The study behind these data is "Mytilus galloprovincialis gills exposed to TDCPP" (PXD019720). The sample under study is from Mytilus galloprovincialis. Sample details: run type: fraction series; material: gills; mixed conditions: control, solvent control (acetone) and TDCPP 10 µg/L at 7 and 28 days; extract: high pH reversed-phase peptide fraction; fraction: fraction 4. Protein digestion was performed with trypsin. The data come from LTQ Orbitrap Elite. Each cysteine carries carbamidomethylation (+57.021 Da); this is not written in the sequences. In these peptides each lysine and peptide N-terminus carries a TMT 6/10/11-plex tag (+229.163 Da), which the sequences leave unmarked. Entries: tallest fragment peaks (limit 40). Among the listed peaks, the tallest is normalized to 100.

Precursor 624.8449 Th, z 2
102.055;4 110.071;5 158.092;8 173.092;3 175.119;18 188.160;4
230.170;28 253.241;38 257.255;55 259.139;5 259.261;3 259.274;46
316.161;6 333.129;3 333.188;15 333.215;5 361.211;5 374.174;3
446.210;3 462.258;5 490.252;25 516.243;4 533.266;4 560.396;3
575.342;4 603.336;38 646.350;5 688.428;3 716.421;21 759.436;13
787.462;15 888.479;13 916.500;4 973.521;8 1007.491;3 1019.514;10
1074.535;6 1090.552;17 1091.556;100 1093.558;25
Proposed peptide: MELIAEGTR [confident, 99%]
Mods: only the fixed ones | Elemental formula: C50[13C]4H94N13[15N]O17S | Calculated monoisotopic mass: 1247.6747 Da | Intensity explained: 44% | Protein match: Flotillin (MGAL_10B055719, A0A8B6CV11) | Residues: 297-305 | Protein's organism: Mytilus galloprovincialis | Neutral mass: 1247.675 Da | Residues whose order the peaks leave open: none
Ions assigned: b3 at 603.336, whole tag at 230.170, b2 at 490.252, b4 at 716.421, y1 at 175.119, b5 at 787.462, y3 at 333.188, y8 at 888.479, y7 at 759.436, b7 at 973.521, y1-17 at 158.092, y3-17 at 316.161, y2-17 at 259.139, y6 at 646.350, a1 at 333.215, b1 at 361.211, a2 at 462.258, b6 at 916.500, a3 at 575.342, y5-17 at 516.243, Imm-E at 102.055, y5 at 533.266, a4 at 688.428